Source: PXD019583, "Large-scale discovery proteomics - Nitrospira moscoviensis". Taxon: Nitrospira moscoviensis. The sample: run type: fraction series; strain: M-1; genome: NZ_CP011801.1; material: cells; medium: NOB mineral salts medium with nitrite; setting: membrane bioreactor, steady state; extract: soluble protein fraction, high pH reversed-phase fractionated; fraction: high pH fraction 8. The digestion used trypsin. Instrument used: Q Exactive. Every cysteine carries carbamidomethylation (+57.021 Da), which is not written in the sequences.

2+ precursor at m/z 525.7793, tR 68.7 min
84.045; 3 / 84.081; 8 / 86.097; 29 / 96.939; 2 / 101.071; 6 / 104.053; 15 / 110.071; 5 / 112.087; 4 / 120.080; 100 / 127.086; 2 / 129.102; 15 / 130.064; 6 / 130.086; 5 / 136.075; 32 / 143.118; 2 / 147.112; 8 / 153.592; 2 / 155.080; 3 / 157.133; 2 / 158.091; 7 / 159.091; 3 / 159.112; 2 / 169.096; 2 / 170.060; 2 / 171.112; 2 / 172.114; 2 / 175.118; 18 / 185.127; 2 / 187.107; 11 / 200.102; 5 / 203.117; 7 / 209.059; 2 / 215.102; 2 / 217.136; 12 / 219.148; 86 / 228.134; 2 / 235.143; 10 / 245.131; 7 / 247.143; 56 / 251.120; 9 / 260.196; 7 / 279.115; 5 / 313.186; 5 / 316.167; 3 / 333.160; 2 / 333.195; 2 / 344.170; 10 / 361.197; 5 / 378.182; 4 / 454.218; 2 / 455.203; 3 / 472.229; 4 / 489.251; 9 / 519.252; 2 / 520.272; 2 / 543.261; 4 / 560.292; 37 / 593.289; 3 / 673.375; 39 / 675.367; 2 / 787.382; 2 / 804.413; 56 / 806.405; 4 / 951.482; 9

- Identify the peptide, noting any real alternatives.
  VFMLAQWR, very high

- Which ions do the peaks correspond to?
  Q-NH3 immonium = 84.045, L/I immonium = 86.097, Q immonium = 101.071, M immonium = 104.053, R-NH3 immonium = 112.087, F immonium = 120.080, LA-CO internal = 157.133, y(1)-NH3 = 158.091, W immonium = 159.091, y(1) = 175.118, LA internal = 185.127, AQ internal = 200.102, ML-CO internal = 217.136, a(2) = 219.148, ML internal = 245.131, b(2) = 247.143, FM-CO internal = 251.120, FM internal = 279.115, LAQ internal = 313.186, MLA internal = 316.167, y(2)-NH3 = 344.170, y(2) = 361.197, b(3) = 378.182, y(3)-NH3 = 472.229, y(3) = 489.251, y(4)-NH3 = 543.261, y(4) = 560.292, y(5) = 673.375, y(6)-NH3 = 787.382, y(6) = 804.413, y(7) = 951.482

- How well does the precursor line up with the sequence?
  Calculated m/z: 525.7813; error: -3.8 ppm.

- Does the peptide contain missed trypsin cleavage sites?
  No missed sites.

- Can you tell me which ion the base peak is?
  The peak at m/z 120.080 belongs to F immonium, i.e. the immonium ion of phenylalanine.

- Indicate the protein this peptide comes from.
  Putative Tn7-like transposition protein C (NITMOv2_0118, A0A0K2G6J0), residues 360 to 367.